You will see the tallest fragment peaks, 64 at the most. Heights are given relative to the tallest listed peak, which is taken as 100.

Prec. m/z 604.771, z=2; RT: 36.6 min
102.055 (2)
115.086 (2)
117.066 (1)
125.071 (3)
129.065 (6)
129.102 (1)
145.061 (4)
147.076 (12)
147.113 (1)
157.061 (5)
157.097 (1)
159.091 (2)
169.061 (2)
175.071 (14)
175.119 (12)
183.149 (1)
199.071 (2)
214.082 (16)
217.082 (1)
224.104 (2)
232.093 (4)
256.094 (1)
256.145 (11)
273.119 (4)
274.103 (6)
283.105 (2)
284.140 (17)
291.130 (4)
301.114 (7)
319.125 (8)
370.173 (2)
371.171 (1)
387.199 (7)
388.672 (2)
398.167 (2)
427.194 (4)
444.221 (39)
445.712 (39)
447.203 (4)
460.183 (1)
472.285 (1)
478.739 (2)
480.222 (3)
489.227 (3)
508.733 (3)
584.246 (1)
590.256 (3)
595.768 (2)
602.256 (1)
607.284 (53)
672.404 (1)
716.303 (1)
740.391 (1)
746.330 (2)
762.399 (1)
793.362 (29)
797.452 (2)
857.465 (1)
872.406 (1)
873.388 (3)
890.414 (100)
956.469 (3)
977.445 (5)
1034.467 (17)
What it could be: not identified

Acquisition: The analysed material came from Lathyrus oleraceus. Conditions of this sample: material: chloroplast membrane fraction; extract: sucrose gradient membrane fraction, in-gel tryptic digest. Proteins were digested with trypsin. Measurements were performed with Orbitrap Eclipse as the instrument.